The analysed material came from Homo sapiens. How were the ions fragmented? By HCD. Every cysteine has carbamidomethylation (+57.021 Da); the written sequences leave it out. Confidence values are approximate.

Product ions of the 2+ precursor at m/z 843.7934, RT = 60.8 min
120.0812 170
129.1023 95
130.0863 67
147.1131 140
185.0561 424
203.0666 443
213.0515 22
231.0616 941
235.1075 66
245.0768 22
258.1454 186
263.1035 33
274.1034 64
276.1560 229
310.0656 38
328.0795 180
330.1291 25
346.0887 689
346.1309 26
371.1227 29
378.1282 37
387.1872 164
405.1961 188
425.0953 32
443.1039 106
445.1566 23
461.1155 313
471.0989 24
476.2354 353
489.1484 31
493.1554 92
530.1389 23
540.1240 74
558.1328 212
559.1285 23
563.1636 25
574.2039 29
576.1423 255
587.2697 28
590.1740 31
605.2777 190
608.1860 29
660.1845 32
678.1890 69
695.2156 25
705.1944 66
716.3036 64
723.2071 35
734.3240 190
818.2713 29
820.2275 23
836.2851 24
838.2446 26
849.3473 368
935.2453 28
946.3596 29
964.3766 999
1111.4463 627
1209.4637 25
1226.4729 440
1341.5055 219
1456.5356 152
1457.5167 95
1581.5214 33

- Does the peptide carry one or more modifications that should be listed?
  Negative.

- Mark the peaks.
  147.1131 y1 +K
276.1560 y2 +E
405.1961 y3 +E
476.2354 y4 +A
605.2777 y5 +E
734.3240 y6 +E
849.3473 y7 +D
964.3766 y8 +D
1111.4463 y9 +F
1226.4729 y10 +D
1341.5055 y11 +D
1456.5356 y12 +D
231.0616 b2 +DD
346.0887 b3 +D
461.1155 b4 +D
576.1423 b5 +D
723.2071 b6 +F
838.2446 b7 +D
129.1023 y1-H2O
130.0863 y1-NH3
258.1454 y2-H2O
387.1872 y3-H2O
587.2697 y5-H2O
946.3596 y8-H2O
213.0515 b2-H2O
328.0795 b3-H2O
443.1039 b4-H2O
558.1328 b5-H2O
705.1944 b6-H2O
820.2275 b7-H2O
203.0666 a2
695.2156 a6
235.1075 internal DF-CO
245.0768 internal DE
263.1035 internal DF
330.1291 internal EEA
378.1282 internal DDF
445.1566 internal DEEA
489.1484 internal DDEE
493.1554 internal DDDF
120.0812 imm F

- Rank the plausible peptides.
    DDDDDFDDEEAEEK	99%